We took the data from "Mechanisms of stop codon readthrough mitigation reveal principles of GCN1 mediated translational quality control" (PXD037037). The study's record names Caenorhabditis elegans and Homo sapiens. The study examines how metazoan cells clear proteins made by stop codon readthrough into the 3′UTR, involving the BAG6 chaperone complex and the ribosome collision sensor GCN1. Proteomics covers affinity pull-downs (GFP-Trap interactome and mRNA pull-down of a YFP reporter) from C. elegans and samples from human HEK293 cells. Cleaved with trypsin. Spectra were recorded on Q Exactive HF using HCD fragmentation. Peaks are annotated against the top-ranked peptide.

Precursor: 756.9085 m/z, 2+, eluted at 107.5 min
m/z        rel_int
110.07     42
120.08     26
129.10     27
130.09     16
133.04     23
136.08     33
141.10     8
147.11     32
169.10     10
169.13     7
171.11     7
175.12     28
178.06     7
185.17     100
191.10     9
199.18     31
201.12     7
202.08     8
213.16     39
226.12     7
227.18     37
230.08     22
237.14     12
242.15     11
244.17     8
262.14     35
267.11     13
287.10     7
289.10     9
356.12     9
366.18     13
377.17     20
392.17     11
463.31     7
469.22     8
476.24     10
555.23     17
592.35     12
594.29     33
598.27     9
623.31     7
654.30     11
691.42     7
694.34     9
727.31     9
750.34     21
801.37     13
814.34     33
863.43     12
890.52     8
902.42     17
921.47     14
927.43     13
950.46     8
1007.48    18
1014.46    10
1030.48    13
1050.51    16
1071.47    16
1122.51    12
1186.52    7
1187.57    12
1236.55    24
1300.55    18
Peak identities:
  147.11 y(1) +K
  262.14 y(2) +D
  377.17 y(3) +D
  476.24 y(4) +V
  623.31 y(5) +F
  694.34 y(6) +A
  921.47 y(8) +VQ
  1050.51 y(9) +E
  1187.57 y(10) +H
  594.29 y(10) 2+
  227.18 b(2) +LL
  463.31 b(4) +VH
  592.35 b(5) +E
  691.42 b(6) +V
  890.52 b(8) +QA
  129.10 y(1)-H2O
  130.09 y(1)-NH3
  199.18 a(2)
  366.18 internal VHE
  110.07 H immonium
  120.08 F immonium
Best candidate: LLVHEVQAFVDDK [99%]
Chemical formula: C69H109N17O21
Intensity explained: 38%
Bonds covered: 11 of 12
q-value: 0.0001
From protein: Translocation protein SEC62 (sec-62, Q18093)
Protein positions: 162-174
Organism: Caenorhabditis elegans
Precursor neutral mass: 1511.802 Da
Order not shown by the fragments: none
Likely co-fragmented peptide: LVNDGSLSEEM[Oxidation]FR (2+), giving y(1) 175.12, b(2) 213.16, y(4) 598.27, y(5) 727.31, y(6) 814.34, y(7) 927.43, y(8) 1014.46, y(9) 1071.47, y(11) 1300.55